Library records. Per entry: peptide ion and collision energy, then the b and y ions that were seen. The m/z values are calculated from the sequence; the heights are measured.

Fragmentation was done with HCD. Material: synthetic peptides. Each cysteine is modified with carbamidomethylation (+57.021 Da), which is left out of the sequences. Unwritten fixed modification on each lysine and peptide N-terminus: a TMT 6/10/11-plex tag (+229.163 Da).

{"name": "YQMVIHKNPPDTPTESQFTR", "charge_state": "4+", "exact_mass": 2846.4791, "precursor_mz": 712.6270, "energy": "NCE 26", "peak_mz": [688.328, 736.926, 491.620, 594.664, 628.346, 483.238, 523.971, 453.605, 942.016, 965.469, 1066.516, 638.326, 679.905, 694.380, 751.401, 923.978, 992.508], "height": [100, 100, 88, 88, 50, 38, 38, 25, 25, 25, 25, 12, 12, 12, 12, 12, 12], "assignment": ["y12 2+", "b8 2+", "b8 3+", "b11 3+", "b12 3+", "y8 2+", "b9 3+", "b7 3+", "b12 2+", "y8", "y9", "y5", "b7 2+", "b14 3+", "b4", "y14 2+", "y15 2+"]}

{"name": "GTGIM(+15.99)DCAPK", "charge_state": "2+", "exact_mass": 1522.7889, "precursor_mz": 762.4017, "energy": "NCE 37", "peak_mz": [473.328, 704.396, 558.345, 445.261, 544.366, 376.276, 388.239, 819.423, 287.192, 820.407, 1051.475, 980.438], "height": [100, 41, 24, 21, 17, 14, 14, 14, 10, 10, 7, 3], "assignment": ["y2", "y4", "b4", "b3", "y3", "y1", "b2", "y5", "b1", "b6", "b8", "b7"]}

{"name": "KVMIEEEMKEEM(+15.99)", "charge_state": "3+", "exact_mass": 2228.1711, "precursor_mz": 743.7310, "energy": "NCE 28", "peak_mz": [659.378, 530.335, 409.272, 594.857, 465.814, 166.053, 724.898, 903.527, 781.396, 343.752, 912.437, 1032.570, 294.218, 968.049, 1170.522, 587.428, 1299.565, 295.096, 817.537, 391.202, 424.138], "height": [100, 97, 74, 69, 59, 54, 41, 36, 31, 28, 18, 18, 15, 15, 13, 10, 10, 8, 8, 5, 5], "assignment": ["b7 2+", "b5 2+", "b3 2+", "b6 2+", "b4 2+", "y1", "b8 2+", "b9 2+", "y4", "b2 2+", "y5", "b11 2+", "b1 2+", "b10 2+", "y7", "b1", "y8", "y2", "b3", "y4 2+", "y3"]}

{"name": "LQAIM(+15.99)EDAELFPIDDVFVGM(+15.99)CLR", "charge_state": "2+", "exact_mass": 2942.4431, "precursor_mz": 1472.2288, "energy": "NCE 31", "peak_mz": [1437.687, 1046.539, 655.434, 471.313, 1506.771, 343.254, 1359.703, 542.350, 997.496, 1112.523, 1246.619, 652.291, 1117.576, 1584.755, 898.427, 175.119, 1897.919, 931.512, 448.234, 802.469, 288.203], "height": [100, 89, 87, 68, 67, 66, 66, 61, 57, 57, 51, 43, 32, 30, 27, 18, 17, 16, 15, 14, 9], "assignment": ["y12", "b7", "b4", "b2", "b11", "b1", "b10", "b3", "y8", "y9", "b9", "y5", "b8", "y13", "y7", "y1", "y16", "b6", "y3", "b5", "y2"]}

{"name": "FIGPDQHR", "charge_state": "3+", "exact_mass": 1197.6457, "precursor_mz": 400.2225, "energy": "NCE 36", "peak_mz": [377.239, 175.119, 547.344, 440.236, 555.263, 490.323, 312.178, 709.338, 326.662, 652.316, 759.424, 156.593, 220.622, 355.172], "height": [100, 42, 42, 38, 35, 23, 17, 12, 9, 9, 7, 5, 5, 1], "assignment": ["b1", "y1", "b3", "y3", "y4", "b2", "y2", "y6", "y5 2+", "y5", "b5", "y2 2+", "y3 2+", "y6 2+"]}

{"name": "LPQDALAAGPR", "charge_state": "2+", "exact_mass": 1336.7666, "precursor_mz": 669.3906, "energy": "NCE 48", "peak_mz": [343.254, 655.389, 683.393, 995.527, 175.119, 754.430, 329.193, 471.267, 400.230, 272.172, 770.416, 898.474, 584.352, 867.514, 498.267], "height": [100, 90, 52, 41, 30, 30, 22, 22, 18, 17, 16, 12, 10, 10, 5], "assignment": ["b1", "y7", "b4", "y10", "y1", "b5", "y3", "y5", "y4", "y2", "y8", "y9", "y6", "b6", "y10 2+"]}

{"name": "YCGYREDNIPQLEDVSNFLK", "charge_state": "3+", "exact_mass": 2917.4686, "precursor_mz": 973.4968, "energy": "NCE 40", "peak_mz": [376.276, 587.263, 644.285, 489.360, 837.503, 1173.520, 991.959, 813.383, 636.428, 1287.562, 750.471, 393.234, 936.572, 773.349, 610.286, 1051.599, 553.264, 700.827, 749.353, 1180.641, 465.229, 934.446, 1400.647, 1518.837, 1293.725, 869.925, 529.750, 1142.031], "height": [100, 94, 57, 48, 42, 35, 32, 30, 28, 27, 24, 22, 22, 21, 18, 16, 13, 12, 12, 12, 8, 8, 8, 8, 7, 6, 5, 2], "assignment": ["y1", "b7 2+", "b8 2+", "y2", "y5", "b7", "b14 2+", "b11 2+", "y3", "b8", "y4", "b1", "y6", "b4", "b3", "y7", "b2", "b9 2+", "b10 2+", "y8", "b5 2+", "b13 2+", "b9", "y11", "y9", "b12 2+", "b6 2+", "b17 2+"]}

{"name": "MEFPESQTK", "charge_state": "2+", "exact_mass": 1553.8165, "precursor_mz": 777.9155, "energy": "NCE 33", "peak_mz": [918.509, 490.253, 637.322, 361.211, 1065.578, 692.414, 376.276, 1194.620, 477.323, 863.417, 1078.508, 605.382, 950.449, 821.457, 1179.555, 459.758, 734.374, 533.293], "height": [100, 95, 64, 34, 34, 31, 25, 22, 20, 18, 12, 9, 9, 8, 8, 5, 4, 2], "assignment": ["y6", "b2", "b3", "b1", "y7", "y4", "y1", "y8", "y2", "b5", "b7", "y3", "b6", "y5", "b8", "y6 2+", "b4", "y7 2+"]}